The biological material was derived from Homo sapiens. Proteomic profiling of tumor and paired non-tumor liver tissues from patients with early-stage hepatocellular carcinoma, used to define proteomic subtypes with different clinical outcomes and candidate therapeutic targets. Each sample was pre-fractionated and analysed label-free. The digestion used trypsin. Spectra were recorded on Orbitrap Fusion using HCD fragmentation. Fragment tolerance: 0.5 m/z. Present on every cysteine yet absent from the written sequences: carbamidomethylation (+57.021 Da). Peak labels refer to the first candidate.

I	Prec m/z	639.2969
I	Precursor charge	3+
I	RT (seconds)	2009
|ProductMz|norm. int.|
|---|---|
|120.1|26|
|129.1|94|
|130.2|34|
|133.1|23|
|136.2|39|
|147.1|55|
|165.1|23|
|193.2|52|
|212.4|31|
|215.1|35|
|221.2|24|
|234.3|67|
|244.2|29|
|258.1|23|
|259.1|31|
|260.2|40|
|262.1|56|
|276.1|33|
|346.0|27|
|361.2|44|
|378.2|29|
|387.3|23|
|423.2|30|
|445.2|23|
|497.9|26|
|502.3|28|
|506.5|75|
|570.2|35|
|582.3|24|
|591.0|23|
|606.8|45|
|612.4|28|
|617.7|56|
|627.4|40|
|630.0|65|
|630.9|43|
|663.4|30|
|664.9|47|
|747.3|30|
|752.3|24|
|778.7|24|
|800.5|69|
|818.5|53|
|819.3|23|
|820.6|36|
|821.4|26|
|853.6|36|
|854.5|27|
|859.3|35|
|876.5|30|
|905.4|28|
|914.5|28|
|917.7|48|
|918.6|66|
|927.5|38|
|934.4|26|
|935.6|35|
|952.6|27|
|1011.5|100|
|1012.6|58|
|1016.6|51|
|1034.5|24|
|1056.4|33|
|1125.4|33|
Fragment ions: 147.1 is y1+, 260.2 is y2+, 423.2 is y3+, 212.4 is y3++, 570.2 is y4+, 800.5 is y6+, 914.5 is y7+, 1011.5 is y8+, 506.5 is y8++, 1125.4 is y9+, 627.4 is y10++, 276.1 is b2+, 905.4 is b7+, 747.3 is b12++, 129.1 is y1-H2O+, 258.1 is b2-H2O+, 387.3 is b3-H2O+ or b6-H2O++, 120.1 is imm(F), 136.2 is imm(Y), 1012.6 is y8+ isotope
Sequence: M[Oxidation]QEEEKNPNTEFYLK
Reliability: 99%
Monoisotopic mass: 1914.8669 Da; Precursor mass error: +1.0 ppm; Share of listed intensity explained: 36%; Bonds covered: 10 of 14; Precursor neutral mass: 1914.869 Da